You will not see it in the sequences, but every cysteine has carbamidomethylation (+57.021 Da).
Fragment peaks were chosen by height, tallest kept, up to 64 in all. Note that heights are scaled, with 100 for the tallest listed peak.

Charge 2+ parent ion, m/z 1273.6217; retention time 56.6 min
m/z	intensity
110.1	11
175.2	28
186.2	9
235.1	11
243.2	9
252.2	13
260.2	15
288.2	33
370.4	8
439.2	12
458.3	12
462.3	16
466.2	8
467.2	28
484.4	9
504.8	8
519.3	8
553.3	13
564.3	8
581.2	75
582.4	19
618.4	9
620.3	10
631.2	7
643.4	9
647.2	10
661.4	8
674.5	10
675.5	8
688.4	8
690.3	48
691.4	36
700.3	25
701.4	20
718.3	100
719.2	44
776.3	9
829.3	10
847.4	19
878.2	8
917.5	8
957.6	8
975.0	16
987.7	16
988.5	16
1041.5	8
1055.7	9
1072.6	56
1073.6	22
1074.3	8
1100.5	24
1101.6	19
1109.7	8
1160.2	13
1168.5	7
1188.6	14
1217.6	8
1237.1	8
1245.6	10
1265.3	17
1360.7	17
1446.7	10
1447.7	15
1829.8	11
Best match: VETHNHPTAISPW(kyn)PGAATGSGGEIR, 90%
PTMs: oxidation to kynurenine on W13
Molecular formula: C109H168N34O37
Precursor neutral mass: 2545.229 Da
Assignments: y1 = 175.2; y2 = 288.2; y6 = 618.4; y8 = 776.3; y9 = 847.4; y12 = 1072.6; y15 = 1446.7; b4 = 467.2; b5 = 581.2; b6 = 718.3; b9 = 987.7; b10 = 1100.5; y11-H2O = 957.6; y13-NH3 = 1245.6; b5-NH3 = 564.3; b6-H2O = 700.3; a4 = 439.2; a5 = 553.3; a6 = 690.3; H immonium = 110.1; b5 13C = 582.4; b6 13C = 719.2; y12 13C = 1073.6; b10 13C = 1101.6

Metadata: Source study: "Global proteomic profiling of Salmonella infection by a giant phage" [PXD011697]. Conditions of this sample: organism: Salmonella enterica serovar Typhimurium; material: cells; medium: M9CA medium with glucose. Proteins were subjected to digestion with trypsin. Spectra were acquired on Orbitrap Fusion Lumos. Low-resolution MS/MS; allow 0.5 m/z on fragment masses.